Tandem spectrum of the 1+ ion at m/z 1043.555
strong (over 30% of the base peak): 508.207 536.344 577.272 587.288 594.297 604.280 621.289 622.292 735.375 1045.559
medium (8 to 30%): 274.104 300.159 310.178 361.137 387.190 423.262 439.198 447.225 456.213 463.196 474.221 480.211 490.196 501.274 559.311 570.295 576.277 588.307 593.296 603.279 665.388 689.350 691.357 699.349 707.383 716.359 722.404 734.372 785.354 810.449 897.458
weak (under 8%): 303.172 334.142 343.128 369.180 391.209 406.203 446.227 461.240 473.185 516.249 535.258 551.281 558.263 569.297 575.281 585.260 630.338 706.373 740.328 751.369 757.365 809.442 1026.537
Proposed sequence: FSSGELIYK
Probability correct: 99%
Bond coverage: 6 of 8 | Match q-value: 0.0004 | Protein match: Tandem C2 domains nuclear protein (TC2N, Q8N9U0) | Protein positions: 396-404 | Taxon: Homo sapiens | Residues the ladder does not order: F1-S2, Y8-K9
Fragment ions:
ion	m/z
b6	621.289
b5	508.207
y4	536.344
y3	423.262
a6	593.296
b6-18	603.279
internal SSGE	361.137
y2	310.178
b5-18	490.196
internal SGEL	387.190
a5	480.211
b7	734.372
internal GEL	300.159
internal SGE	274.104
b7-18	716.359
y6	722.404
y5	665.388
y7	809.442
a7	706.373

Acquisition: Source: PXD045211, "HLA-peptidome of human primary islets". The sample derives from Homo sapiens. Experimental condition: material: pancreatic islets; clinical group: non-diabetic donor; treatment: none (untreated); extract: HLA class I-bound peptides (W6/32 immunoprecipitation). No protease was used to prepare these peptides. Which instrument? timsTOF SCP.